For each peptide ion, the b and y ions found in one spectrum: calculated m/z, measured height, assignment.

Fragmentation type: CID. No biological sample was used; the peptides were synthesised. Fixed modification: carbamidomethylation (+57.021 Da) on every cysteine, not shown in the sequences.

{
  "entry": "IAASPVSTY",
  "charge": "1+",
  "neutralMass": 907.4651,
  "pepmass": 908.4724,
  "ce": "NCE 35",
  "m_z": [256.166, 283.129, 343.198, 370.161, 440.250, 469.229, 539.319, 566.282, 626.351, 653.314, 724.351, 727.398, 795.388],
  "rel_int": [3, 6, 27, 36, 26, 7, 314, 1000, 79, 291, 91, 237, 19],
  "assignment": ["b3", "y2", "b4", "y3", "b5", "y4", "b6", "y5", "b7", "y6", "y7", "b8", "y8"]
}

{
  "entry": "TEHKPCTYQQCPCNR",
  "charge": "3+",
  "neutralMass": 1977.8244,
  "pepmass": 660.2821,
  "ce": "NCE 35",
  "m_z": [225.100, 231.098, 273.626, 289.162, 297.156, 353.642, 368.156, 377.171, 417.671, 427.695, 449.193, 481.700, 496.251, 509.227, 546.245, 563.232, 573.256, 593.304, 613.756, 637.285, 693.771, 706.276, 717.300, 742.297, 753.335, 806.345, 834.335, 845.842, 854.383, 874.874, 902.864, 939.396, 962.393, 1017.446, 1125.456, 1145.504, 1226.504, 1273.563, 1386.535, 1433.594, 1483.588],
  "rel_int": [1, 59, 82, 39, 3, 66, 114, 23, 40, 36, 52, 49, 190, 196, 1000, 45, 292, 39, 5, 253, 11, 531, 406, 405, 28, 379, 463, 23, 39, 698, 70, 18, 187, 107, 34, 56, 11, 27, 4, 8, 24],
  "assignment": ["y3²⁺", "b2", "y4²⁺", "y2", "b5²⁺", "y5²⁺", "b3", "b6²⁺", "y6²⁺", "b7²⁺", "y3", "y7²⁺", "b4", "b8²⁺", "y4", "y8²⁺", "b9²⁺", "b5", "y9²⁺", "b10²⁺", "y10²⁺", "y5", "b11²⁺", "y11²⁺", "b6", "y12²⁺", "y6", "b13²⁺", "b7", "y13²⁺", "b14²⁺", "y14²⁺", "y7", "b8", "y8", "b9", "y9", "b10", "y10", "b11", "y11"]
}

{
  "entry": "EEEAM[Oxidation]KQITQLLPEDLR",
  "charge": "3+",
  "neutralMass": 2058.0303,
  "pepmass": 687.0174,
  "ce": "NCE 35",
  "m_z": [259.092, 288.203, 315.166, 367.655, 371.708, 388.135, 403.230, 428.250, 431.684, 459.172, 488.226, 492.280, 532.273, 538.750, 542.803, 599.346, 602.779, 606.208, 629.325, 659.321, 663.375, 715.863, 727.422, 734.303, 742.409, 764.390, 800.940, 828.911, 836.459, 855.493, 862.361, 886.425, 900.980, 942.967, 965.501, 975.445, 983.552, 1076.493, 1084.600, 1197.684, 1204.551, 1317.635, 1430.720],
  "rel_int": [7, 35, 61, 2, 15, 8, 10, 7, 2, 8, 14, 13, 15, 23, 32, 8, 99, 28, 1000, 550, 8, 471, 17, 13, 175, 8, 16, 7, 13, 68, 7, 25, 32, 3, 3, 22, 32, 10, 15, 3, 3, 11, 16],
  "assignment": ["b2", "y2", "y5²⁺", "b6²⁺", "y6²⁺", "b3", "y3", "y7²⁺", "b7²⁺", "b4", "b8²⁺", "y8²⁺", "y4", "b9²⁺", "y9²⁺", "y10²⁺", "b10²⁺", "b5", "y5", "b11²⁺", "y11²⁺", "b12²⁺", "y12²⁺", "b6", "y6", "b13²⁺", "y13²⁺", "b14²⁺", "y14²⁺", "y7", "b7", "b15²⁺", "y15²⁺", "b16²⁺", "y16²⁺", "b8", "y8", "b9", "y9", "y10", "b10", "b11", "b12"]
}

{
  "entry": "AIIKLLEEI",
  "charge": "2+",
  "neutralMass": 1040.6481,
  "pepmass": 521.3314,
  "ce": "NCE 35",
  "m_z": [185.128, 261.145, 270.199, 298.213, 390.187, 391.263, 426.307, 429.271, 455.784, 485.813, 503.271, 539.392, 616.355, 652.476, 744.450, 781.518, 857.534, 910.561, 970.618],
  "rel_int": [192, 130, 1, 91, 616, 104, 74, 93, 1000, 28, 301, 135, 144, 976, 182, 557, 721, 594, 3],
  "assignment": ["b2", "y2", "b5²⁺", "b3", "y3", "b7²⁺", "b4", "y7²⁺", "b8²⁺", "y8²⁺", "y4", "b5", "y5", "b6", "y6", "b7", "y7", "b8", "y8"]
}

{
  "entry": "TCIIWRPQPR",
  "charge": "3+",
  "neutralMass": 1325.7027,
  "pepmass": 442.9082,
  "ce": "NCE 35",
  "m_z": [175.119, 249.145, 262.086, 272.172, 327.196, 375.170, 400.230, 415.721, 420.235, 464.247, 476.777, 488.254, 497.283, 528.276, 533.319, 576.803, 613.335, 653.384, 674.333, 830.434, 927.487],
  "rel_int": [80, 4, 120, 6, 24, 46, 10, 63, 96, 1, 370, 18, 15, 5, 1000, 5, 98, 1, 3, 1, 1],
  "assignment": ["y1", "y4²⁺", "b2", "y2", "y5²⁺", "b3", "y3", "b6²⁺", "y6²⁺", "b7²⁺", "y7²⁺", "b4", "y4", "b8²⁺", "y8²⁺", "b9²⁺", "y9²⁺", "y5", "b5", "b6", "b7"]
}

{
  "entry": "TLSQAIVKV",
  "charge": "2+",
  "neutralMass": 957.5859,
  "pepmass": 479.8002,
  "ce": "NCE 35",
  "m_z": [215.139, 246.181, 265.189, 302.171, 329.218, 345.250, 372.734, 421.261, 429.276, 430.230, 458.334, 501.267, 529.371, 614.351, 657.429, 713.419, 744.461, 841.514, 857.545],
  "rel_int": [319, 261, 2, 28, 3, 126, 52, 876, 31, 48, 94, 51, 69, 190, 59, 531, 1000, 146, 10],
  "assignment": ["b2", "y2", "y5²⁺", "b3", "y6²⁺", "y3", "y7²⁺", "b8²⁺", "y8²⁺", "b4", "y4", "b5", "y5", "b6", "y6", "b7", "y7", "b8", "y8"]
}